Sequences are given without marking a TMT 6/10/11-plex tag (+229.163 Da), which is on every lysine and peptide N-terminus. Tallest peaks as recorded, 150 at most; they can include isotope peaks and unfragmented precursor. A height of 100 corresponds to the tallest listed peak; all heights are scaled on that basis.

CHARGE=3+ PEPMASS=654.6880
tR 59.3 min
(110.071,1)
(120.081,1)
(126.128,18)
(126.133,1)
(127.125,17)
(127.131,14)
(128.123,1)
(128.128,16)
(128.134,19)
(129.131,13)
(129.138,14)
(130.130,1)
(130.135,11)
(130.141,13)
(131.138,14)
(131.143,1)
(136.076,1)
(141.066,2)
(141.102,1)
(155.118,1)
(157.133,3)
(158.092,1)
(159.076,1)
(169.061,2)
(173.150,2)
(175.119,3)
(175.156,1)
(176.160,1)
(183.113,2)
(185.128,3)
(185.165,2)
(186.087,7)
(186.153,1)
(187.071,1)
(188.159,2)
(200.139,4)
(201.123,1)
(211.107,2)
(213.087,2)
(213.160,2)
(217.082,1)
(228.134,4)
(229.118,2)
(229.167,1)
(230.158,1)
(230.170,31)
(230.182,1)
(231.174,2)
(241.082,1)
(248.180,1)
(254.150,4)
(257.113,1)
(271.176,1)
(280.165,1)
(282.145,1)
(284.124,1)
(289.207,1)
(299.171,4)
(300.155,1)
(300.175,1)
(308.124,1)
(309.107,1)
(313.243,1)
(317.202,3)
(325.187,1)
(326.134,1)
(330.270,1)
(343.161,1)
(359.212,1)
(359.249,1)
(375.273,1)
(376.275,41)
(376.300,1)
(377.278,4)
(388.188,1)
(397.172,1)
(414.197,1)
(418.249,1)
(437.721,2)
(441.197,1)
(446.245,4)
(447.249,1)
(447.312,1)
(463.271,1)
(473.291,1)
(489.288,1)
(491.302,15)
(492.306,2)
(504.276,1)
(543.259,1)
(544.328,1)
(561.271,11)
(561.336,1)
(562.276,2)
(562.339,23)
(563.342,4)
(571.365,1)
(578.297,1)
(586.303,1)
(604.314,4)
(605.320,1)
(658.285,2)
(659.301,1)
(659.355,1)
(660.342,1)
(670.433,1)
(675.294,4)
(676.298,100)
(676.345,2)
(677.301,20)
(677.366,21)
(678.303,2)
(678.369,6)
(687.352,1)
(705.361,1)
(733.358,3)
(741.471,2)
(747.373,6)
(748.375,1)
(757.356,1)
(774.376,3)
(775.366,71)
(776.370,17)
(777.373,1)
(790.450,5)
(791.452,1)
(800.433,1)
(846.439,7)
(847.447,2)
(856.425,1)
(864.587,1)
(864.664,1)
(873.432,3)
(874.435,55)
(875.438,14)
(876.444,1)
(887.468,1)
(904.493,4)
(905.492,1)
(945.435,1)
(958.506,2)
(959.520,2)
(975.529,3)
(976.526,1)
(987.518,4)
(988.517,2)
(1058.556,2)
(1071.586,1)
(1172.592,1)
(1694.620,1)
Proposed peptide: SEDDVVIANLDADK (high)
Modifications: only the fixed ones | Molecular formula: C78[13C]8H142N18[15N]2O31 | Bond coverage: 13 of 13 | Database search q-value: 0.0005 | Neutral mass: 1961.042 Da
Assigned peaks: 376.275 -> y1, 491.302 -> y2, 562.339 -> y3, 677.366 -> y4, 790.450 -> y5, 904.493 -> y6, 975.529 -> y7, 317.202 -> b1, 446.245 -> b2, 561.271 -> b3, 676.298 -> b4, 775.366 -> b5, 874.435 -> b6, 987.518 -> b7, 1058.556 -> b8, 1172.592 -> b9, 359.249 -> y1-17, 473.291 -> y2-18, 544.328 -> y3-18, 659.355 -> y4-18, 660.342 -> y4-17, 887.468 -> y6-17, 958.506 -> y7-17, 1071.586 -> y8-17, 543.259 -> b3-18, 658.285 -> b4-18, 757.356 -> b5-18, 856.425 -> b6-18, 289.207 -> a1, 418.249 -> a2, 747.373 -> a5, 846.439 -> a6, 959.520 -> a7, 157.133 -> internal IA-28, 158.092 -> internal AN-28, 159.076 -> internal DA-28, 185.128 -> internal IA, 185.165 -> internal VI-28, 186.087 -> internal AN, 187.071 -> internal DA, 200.139 -> internal NL-28, 201.123 -> internal LD-28, 213.160 -> internal VI, 228.134 -> internal NL, 229.118 -> internal LD, 299.171 -> internal IAN, 300.155 -> internal LDA, 343.161 -> internal NLD, 414.197 -> internal ANLD, 230.170 -> cleaved tag, 126.128 -> reporter ion, 126.133 -> reporter ion, 127.125 -> reporter ion, 127.131 -> reporter ion, 128.123 -> reporter ion, 128.128 -> reporter ion, 128.134 -> reporter ion, 129.131 -> reporter ion, 129.138 -> reporter ion, 130.130 -> reporter ion, 130.135 -> reporter ion, 130.141 -> reporter ion, 131.138 -> reporter ion, 131.143 -> reporter ion, 231.174 -> cleaved tag iso1, 300.175 -> internal IAN iso1, 377.278 -> y1 iso1, 447.249 -> b2 iso1, 492.306 -> y2 iso1, 562.276 -> b3 iso1, 563.342 -> y3 iso1, 677.301 -> b4 iso1, 678.303 -> b4 iso2, 678.369 -> y4 iso1, 748.375 -> a5 iso1, 776.370 -> b5 iso1, 777.373 -> b5 iso2, 791.452 -> y5 iso1, 847.447 -> a6 iso1, 875.438 -> b6 iso1, 876.444 -> b6 iso2, 905.492 -> y6 iso1, 976.526 -> y7 iso1, 988.517 -> b7 iso1

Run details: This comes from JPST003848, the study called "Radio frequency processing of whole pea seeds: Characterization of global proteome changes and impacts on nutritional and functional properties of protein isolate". Species of origin: Lathyrus oleraceus subsp. oleraceus. Sample details: material: seed protein isolate. The digestion used trypsin. Setup: Q Exactive, HCD.